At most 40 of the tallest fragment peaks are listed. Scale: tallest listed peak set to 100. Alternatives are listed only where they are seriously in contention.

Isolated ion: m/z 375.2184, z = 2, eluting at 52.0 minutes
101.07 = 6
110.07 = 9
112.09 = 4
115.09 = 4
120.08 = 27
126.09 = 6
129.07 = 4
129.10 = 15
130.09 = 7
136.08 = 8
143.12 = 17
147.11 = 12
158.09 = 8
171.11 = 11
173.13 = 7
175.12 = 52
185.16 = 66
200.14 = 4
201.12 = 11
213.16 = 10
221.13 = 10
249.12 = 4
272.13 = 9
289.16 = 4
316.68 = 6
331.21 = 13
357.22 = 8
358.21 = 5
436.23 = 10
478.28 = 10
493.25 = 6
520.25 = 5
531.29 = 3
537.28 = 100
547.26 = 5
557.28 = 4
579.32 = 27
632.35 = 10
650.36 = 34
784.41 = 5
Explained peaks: 112.09 [immonium R-NH3]; 120.08 [immonium F]; 143.12 [a2]; 158.09 [y1-NH3]; 171.11 [b2]; 175.12 [y1]; 316.68 [y6-H2O^2]; 331.21 [y3]; 478.28 [y4]; 579.32 [y5]; 632.35 [y6-H2O]; 650.36 [y6]
Peptide call: VATFGVR (very strong)
PTMs: none; Elemental formula: C34H56N10O9; Theoretical neutral mass: 748.4232 Da; Intensity explained: 39%; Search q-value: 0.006; Neutral mass: 748.422 Da

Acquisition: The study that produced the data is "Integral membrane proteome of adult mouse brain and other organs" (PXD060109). The sample originates from Mus musculus. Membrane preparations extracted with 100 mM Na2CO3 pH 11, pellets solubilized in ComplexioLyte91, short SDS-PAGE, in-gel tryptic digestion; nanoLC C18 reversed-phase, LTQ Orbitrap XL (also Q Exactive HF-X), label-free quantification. Sample details: genotype: wild type; material: bladder; extract: integral membrane fraction (carbonate-extracted); time: adult. Proteins were cut into peptides with trypsin.